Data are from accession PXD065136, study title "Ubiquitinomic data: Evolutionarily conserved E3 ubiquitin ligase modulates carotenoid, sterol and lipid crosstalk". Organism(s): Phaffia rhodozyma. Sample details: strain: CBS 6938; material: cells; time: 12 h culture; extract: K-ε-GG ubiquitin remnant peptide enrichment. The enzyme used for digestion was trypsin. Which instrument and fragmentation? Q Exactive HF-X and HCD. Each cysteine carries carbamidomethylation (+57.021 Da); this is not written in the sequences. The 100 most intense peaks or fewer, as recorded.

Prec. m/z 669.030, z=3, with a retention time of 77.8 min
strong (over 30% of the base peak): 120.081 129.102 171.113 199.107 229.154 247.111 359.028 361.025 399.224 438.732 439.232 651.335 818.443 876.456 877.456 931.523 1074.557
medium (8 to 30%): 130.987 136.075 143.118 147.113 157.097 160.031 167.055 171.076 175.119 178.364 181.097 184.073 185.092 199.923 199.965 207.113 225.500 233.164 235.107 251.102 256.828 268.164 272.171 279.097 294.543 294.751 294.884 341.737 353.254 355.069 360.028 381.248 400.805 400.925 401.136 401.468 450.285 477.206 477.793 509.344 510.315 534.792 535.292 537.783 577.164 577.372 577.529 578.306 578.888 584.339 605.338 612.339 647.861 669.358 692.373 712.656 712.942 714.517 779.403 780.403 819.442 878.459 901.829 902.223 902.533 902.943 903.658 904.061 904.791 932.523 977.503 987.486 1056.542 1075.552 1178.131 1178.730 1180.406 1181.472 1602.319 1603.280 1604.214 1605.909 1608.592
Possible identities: {"SFSTKPVAIPTPSSGYLPR": 0.99}
PTMs: none
Chemical formula: C92H145N23O27
Calculated monoisotopic mass: 2004.0680 Da
Intensity explained: 38%
Cleavages seen: 10 of 18
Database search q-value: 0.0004
Protein's organism: Phaffia rhodozyma
Observed mass: 2004.068 Da
Identified fragments: 175.12 = y1, 272.17 = y2, 605.34 = y5, 692.37 = y6, 779.40 = y7, 876.46 = y8, 438.73 = y8++, 977.50 = y9, 1074.56 = y10, 537.78 = y10++, 235.11 = b2, 818.44 = b8, 931.52 = b9, 1056.54 = y10-H2O, 207.11 = a2, 268.16 = int(PVA), 381.25 = int(PVAI), 120.08 = imm(F), 136.08 = imm(Y), 439.23 = y8++ 13C, 780.40 = y7 13C, 819.44 = b8 13C, 877.46 = y8 13C, 878.46 = y8 13C2, 932.52 = b9 13C, 1075.55 = y10 13C